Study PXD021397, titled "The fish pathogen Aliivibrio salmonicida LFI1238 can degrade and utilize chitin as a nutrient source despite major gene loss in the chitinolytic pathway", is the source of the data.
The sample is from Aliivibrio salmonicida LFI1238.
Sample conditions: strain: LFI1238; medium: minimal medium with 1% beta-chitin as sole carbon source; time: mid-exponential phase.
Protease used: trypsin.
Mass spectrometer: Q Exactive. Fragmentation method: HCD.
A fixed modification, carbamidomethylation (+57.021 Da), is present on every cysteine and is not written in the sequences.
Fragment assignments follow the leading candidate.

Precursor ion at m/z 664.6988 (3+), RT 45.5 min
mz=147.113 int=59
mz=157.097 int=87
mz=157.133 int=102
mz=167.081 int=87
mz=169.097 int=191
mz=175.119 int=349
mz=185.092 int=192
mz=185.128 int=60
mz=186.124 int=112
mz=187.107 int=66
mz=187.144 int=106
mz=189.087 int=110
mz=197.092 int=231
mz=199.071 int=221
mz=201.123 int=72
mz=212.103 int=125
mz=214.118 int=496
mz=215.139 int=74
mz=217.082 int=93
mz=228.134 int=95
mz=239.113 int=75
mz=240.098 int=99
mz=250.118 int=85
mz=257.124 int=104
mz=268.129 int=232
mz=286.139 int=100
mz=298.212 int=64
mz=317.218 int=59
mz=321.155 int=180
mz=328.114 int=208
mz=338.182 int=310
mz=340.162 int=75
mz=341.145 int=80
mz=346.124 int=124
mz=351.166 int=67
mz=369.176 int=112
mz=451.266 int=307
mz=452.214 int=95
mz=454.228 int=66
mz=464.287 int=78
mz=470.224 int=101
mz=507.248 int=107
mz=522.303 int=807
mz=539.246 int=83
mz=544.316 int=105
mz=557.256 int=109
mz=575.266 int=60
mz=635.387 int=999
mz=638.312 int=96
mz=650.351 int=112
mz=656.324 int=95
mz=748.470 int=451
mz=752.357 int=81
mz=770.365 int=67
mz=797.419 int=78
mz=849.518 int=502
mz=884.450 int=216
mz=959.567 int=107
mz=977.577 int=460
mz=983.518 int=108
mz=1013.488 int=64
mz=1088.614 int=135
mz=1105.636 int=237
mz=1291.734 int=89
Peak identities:
157.10 int. PS-28
157.13 int. LA-28
167.08 int. PS-18
169.10 int. SV-18
175.12 y1
185.09 int. PS
185.13 int. LA
186.12 a2
187.11 int. SV
187.14 int. TL-28
189.09 int. ST
197.09 b2-17
212.10 int. NP
214.12 b2
215.14 int. TL
228.13 int. VQ
257.12 int. QQ
268.13 int. PST-18
286.14 int. PST
298.21 int. LLA
321.16 y2-17
338.18 y2
451.27 y3
522.30 y4
544.32 y9-18^2
575.27 int. PSTTTS
635.39 y5
748.47 y6
770.37 b8-18
849.52 y7
959.57 y8-18
977.58 y8
1088.61 y9-17
1105.64 y9
1291.73 y11
Candidate: VNPSTTTSVQQTLLAIYR
Confidence in the match: 0.99
Modified residues: none
Calculated monoisotopic mass: 1991.0688 Da
Precursor mass error: +2.9 ppm
Bond coverage: 11 of 17
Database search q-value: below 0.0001
From protein: Membrane protein (VSAL_I1074, B6EIW5)
Location: 92-109
Species: Aliivibrio salmonicida